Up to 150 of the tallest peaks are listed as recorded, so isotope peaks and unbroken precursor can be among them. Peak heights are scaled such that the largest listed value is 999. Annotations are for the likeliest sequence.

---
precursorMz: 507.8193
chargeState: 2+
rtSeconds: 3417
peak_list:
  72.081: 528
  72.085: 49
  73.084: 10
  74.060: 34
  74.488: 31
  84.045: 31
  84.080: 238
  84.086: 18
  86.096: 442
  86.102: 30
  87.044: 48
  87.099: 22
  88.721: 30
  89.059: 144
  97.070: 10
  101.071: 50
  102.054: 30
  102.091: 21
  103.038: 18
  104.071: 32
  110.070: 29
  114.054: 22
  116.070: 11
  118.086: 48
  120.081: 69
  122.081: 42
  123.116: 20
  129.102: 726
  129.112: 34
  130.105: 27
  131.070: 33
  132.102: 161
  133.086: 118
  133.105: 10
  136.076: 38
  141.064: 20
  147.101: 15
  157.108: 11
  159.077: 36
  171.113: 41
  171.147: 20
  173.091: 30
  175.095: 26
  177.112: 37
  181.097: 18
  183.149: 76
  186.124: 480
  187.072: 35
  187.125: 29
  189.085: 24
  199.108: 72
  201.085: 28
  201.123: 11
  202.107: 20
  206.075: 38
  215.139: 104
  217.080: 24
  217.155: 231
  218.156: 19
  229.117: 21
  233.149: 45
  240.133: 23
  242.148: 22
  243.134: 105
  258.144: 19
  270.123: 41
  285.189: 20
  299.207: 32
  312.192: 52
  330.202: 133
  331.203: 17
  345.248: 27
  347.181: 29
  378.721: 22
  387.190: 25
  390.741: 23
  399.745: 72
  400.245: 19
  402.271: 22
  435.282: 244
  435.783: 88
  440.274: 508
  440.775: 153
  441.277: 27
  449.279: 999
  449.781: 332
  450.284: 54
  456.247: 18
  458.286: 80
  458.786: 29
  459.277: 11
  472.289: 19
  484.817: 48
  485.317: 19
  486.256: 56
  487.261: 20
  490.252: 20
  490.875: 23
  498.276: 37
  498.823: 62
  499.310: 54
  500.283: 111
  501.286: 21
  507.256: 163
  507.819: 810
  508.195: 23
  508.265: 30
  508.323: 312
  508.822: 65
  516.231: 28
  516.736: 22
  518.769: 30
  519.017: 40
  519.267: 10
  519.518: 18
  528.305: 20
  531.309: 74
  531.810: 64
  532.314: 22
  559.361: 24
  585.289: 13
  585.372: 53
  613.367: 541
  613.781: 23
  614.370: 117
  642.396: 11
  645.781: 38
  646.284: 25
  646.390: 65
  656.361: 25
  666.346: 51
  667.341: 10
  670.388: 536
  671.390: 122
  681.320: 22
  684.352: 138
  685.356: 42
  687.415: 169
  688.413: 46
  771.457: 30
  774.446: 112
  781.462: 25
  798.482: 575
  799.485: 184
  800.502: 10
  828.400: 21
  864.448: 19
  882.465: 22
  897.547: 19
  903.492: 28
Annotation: 118.086: y_1; 217.155: y_2; 345.248: y_3; 402.271: y_4; 500.283: b_4; 613.367: b_5; 670.388: b_6; 798.482: b_7; 399.745: b_7 2+; 897.547: b_8; 449.279: b_8 2+; 781.462: b_7-NH3; 390.741: b_7-H2O 2+; 440.274: b_8-H2O 2+; 129.112: a_1; 472.289: a_4; 585.372: a_5; 642.396: a_6; 499.310: precursor-NH3 2+; 507.819: precursor 2+; 171.113: internal LG; 186.124: internal GK; 215.139: internal TL; 299.207: internal LGK; 72.081: immonium V; 74.060: immonium T; 84.045: immonium E-H2O; 84.080: immonium K-NH3; 86.096: immonium L/I; 102.054: immonium E; 73.084: immonium V isotope; 87.099: immonium L/I isotope; 187.125: internal GK isotope; 218.156: y_2 isotope; 400.245: b_7 2+ isotope; 440.775: b_8-H2O 2+ isotope; 441.277: b_8-H2O 2+ 2nd isotope; 449.781: b_8 2+ isotope; 450.284: b_8 2+ 2nd isotope; 501.286: b_4 isotope; 508.323: precursor 2+ isotope; 508.822: precursor 2+ 2nd isotope; 614.370: b_5 isotope; 671.390: b_6 isotope; 799.485: b_7 isotope
Interpretation: RETLLGKVV
ID confidence: near certain
Lower-ranked matches: none
Mods: none | Chemical formula: C45H83N13O13 | Calculated mass: 1013.6233 Da | Precursor mass error: +0.7 ppm | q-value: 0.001 | Neutral mass: 1013.624 Da | Residues whose order the peaks leave open: R1-L4

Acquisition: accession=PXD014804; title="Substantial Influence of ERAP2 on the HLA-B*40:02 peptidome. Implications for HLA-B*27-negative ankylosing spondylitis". organism=Homo sapiens. Recorded for this sample: strain: HMy2.C1R transfected with HLA-B*40:02; material: B lymphoblastoid cells; extract: HLA class I-bound peptides (W6/32 immunoaffinity, acid elution). No protease was used to prepare these peptides. Acquired on Q Exactive with HCD.